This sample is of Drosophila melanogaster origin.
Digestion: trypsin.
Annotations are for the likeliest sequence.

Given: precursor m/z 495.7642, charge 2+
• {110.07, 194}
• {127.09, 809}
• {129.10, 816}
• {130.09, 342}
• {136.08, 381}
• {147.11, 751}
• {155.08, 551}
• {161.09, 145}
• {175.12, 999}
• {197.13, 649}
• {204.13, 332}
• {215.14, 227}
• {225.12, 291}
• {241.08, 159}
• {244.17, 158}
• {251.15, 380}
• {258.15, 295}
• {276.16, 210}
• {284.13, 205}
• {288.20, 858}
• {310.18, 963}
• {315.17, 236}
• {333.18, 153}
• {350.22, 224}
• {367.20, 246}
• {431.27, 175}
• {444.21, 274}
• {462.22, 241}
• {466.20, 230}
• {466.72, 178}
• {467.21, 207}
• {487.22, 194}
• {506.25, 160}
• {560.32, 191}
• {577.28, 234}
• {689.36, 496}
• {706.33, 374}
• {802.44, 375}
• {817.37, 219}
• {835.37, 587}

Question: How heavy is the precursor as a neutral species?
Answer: Subtract 1.00728 from the m/z and multiply the result by 2: 989.514 Da.

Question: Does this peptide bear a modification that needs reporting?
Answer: None to report.

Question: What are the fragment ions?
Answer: [(175.12, "y1 +R"), (431.27, "y3 +QK"), (560.32, "y4 +E"), (689.36, "y5 +E"), (802.44, "y6 +L"), (161.09, "a2")]

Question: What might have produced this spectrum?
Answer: STLEEQKR 0.98
Another precursor seems to contribute: GPEEATEEK, charge 2, m/z 495.22; its peaks: y1 147.11, b2 155.08, y2 276.16, b3 284.13, y4 506.25, y5 577.28, y6 706.33, y7 835.37